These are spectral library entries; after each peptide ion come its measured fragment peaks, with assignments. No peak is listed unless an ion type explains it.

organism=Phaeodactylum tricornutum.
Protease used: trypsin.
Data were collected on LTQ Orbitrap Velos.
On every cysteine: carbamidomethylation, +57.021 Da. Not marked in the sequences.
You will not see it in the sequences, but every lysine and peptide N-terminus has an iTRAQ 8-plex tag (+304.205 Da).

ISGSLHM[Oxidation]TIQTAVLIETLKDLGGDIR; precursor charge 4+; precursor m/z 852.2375
110.071	8 Imm-H
175.119	7 y1
288.203	69 y2
305.209	8 tag ion
418.291	12 b1
450.264	28 b6^2+
523.781	35 b7^2+
565.301	11 b8-H2O^2+
574.306	37 b8^2+
621.842	14 b9-H2O^2+
630.354	14 y6
630.849	25 b9^2+
647.436	11 internal-TLK
694.877	25 b10^2+
736.392	10 b11-H2O^2+
745.391	15 y7
760.927	8 y11^2+
762.460	19 b5
771.917	9 b12-H2O^2+
780.919	13 b12^2+
817.476	15 y12^2+
830.457	22 b13^2+
836.234	79 parent-CH4SO^4+
836.486	100 y20^3+
847.731	28 parent-H2O^4+
847.983	49 parent-NH3^4+
848.231	48 parent-NH3^4+ M+1
874.020	20 y13^2+
882.158	9 y21^3+
886.991	14 b14^2+
899.517	11 b6
923.549	16 y14^2+
959.070	17 y15^2+
1009.590	30 y16^2+
1040.229	6 b24^3+
1073.619	53 y17^2+
1130.167	13 y18^2+
1180.687	22 y19^2+
1222.198	7 y20-CH4SO^2+
1254.208	9 y20^2+
Probability correct: 99%